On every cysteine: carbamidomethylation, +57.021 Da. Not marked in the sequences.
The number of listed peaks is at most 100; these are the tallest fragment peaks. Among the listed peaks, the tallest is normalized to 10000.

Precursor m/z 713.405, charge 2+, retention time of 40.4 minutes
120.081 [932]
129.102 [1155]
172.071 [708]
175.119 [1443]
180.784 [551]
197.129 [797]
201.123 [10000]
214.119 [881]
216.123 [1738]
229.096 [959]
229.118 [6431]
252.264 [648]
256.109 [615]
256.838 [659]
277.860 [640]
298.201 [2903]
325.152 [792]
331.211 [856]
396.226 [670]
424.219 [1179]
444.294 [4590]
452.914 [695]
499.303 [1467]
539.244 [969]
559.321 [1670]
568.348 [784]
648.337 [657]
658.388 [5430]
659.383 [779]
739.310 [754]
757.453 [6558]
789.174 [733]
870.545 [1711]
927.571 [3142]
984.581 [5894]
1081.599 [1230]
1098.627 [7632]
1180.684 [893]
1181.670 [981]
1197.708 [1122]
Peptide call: DIVNGGLVVDLGVR
Posterior probability: 99%
Also possible: none in contention
Molecular formula: C62H108N18O20; Theoretical neutral mass: 1424.7987 Da; Intensity explained: 76%; Bond coverage: 11 of 13; Observed mass: 1424.795 Da; Residues the ladder does not order: D1-I2, G12-V13
Assigned peaks:
ion	m/z
a2	201.123
y11	1098.627
y7	757.453
b2	229.118
y10	984.581
y6	658.388
y4	444.294
y9	927.571
y8	870.545
y5	559.321
y1	175.119
y11-NH3	1081.599
b4-H2O	424.219
y12	1197.708
b6-NH3	539.244
y12-NH3	1180.684
int VN	214.119
y3	331.211
int NG	172.071

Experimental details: Protein cleavage by trypsin. The instrument in this experiment was Q Exactive HF; ions were fragmented by HCD.